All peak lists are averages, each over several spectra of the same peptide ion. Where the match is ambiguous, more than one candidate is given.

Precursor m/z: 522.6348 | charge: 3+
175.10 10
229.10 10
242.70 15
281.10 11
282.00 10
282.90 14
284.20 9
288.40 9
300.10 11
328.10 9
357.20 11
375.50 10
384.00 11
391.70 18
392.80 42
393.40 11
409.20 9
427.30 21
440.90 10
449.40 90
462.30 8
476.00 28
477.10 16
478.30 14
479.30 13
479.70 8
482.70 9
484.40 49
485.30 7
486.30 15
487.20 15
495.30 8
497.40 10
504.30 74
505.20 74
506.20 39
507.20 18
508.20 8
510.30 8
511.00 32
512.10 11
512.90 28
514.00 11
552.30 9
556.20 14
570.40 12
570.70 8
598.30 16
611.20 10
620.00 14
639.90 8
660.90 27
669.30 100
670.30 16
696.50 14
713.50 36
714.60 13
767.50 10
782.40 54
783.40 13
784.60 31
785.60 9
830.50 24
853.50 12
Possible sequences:
1) LDVVELIADNPVIR, 0.99
Theoretical neutral mass: 1564.8825 Da | Matched intensity: 48% | Backbone bonds with an ion: 11 of 13 | Protein match: DNA mismatch repair protein msh6 (msh6, O74502) | Residues: 725-738
Annotation: y1 = 175.10; b2 = 229.10; y2 = 288.40; b3 = 328.10; b7++ = 391.70; y7++ = 392.80; b4-H2O = 409.20; b4 or b8++ = 427.30; y8++ = 449.40; y4 = 484.40; y4 M+1 = 485.30; b5 = 556.20; y10++ = 570.40; y5 = 598.30; y11++ = 620.00; b12++ = 639.90; b6 or y12++ = 669.30; b13++ or y6-NH3 = 696.50; y6 = 713.50; y6 M+1 = 714.60; b7 = 782.40; b7 M+1 = 783.40; y7 = 784.60; y7 M+1 = 785.60; b8 = 853.50

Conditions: Source species: Schizosaccharomyces pombe. Fragmentation = CID. Fragment masses are of low resolution, good to about 0.5 m/z.